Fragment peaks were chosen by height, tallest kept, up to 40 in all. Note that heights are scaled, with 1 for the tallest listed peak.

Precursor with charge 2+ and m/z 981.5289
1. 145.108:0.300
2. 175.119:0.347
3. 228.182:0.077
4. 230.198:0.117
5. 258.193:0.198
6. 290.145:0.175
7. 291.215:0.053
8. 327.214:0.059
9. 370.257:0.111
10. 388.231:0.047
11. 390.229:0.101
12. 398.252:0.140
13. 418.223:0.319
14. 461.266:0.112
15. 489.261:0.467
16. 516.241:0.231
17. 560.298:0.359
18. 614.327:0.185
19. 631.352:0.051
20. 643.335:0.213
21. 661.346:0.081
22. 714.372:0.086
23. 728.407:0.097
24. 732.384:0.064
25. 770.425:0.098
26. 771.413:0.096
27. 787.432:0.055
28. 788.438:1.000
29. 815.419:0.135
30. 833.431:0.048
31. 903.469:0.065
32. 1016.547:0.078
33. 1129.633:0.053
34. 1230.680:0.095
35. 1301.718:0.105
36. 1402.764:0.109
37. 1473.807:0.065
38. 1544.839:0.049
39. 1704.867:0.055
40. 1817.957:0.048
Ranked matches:
  [iTRAQ4plex]-LC[Carbamidomethyl]AATATILDK[iTRAQ4plex]PEDR | 99%
PTMs: an iTRAQ 4-plex tag on the N-terminus, carbamidomethylation on C2 and an iTRAQ 4-plex tag on K11
Backbone bonds with an ion: 13 of 14
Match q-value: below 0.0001
From protein: D-dopachrome decarboxylase (Ddt, O35215)
Taxon: Mus musculus
Measured neutral mass: 1961.043 Da
Order taken from the database: P12-E13
Peak identities: 145.11 (cleaved tag), 175.12 (y1), 230.20 (a1), 258.19 (b1), 290.15 (y2), 370.26 (int. K[iTRAQ4plex]P), 388.23 (int. DK[iTRAQ4plex]), 390.23 (a2), 418.22 (b2), 461.27 (a3), 489.26 (b3), 516.24 (y4), 560.30 (b4), 614.33 (int. DK[iTRAQ4plex]PE), 643.34 (b5-H2O), 661.35 (b5), 714.37 (b6-H2O), 732.38 (b6), 770.43 (y5-H2O), 771.41 (y5-NH3), 788.44 (y5), 815.42 (b7-H2O), 833.43 (b7), 903.47 (y6), 1016.55 (y7), 1129.63 (y8), 1230.68 (y9), 1301.72 (y10), 1402.76 (y11), 1473.81 (y12), 1544.84 (y13), 1704.87 (y14)

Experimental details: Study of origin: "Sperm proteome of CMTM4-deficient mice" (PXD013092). Species of origin: Mus musculus. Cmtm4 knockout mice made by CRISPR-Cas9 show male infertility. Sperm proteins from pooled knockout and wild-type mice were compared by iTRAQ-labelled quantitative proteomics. Recorded for this sample: material: sperm; itraq mix: Cmtm4 knockout and wild type. Digestion of the proteins employed trypsin. What were the spectra measured on? Q Exactive.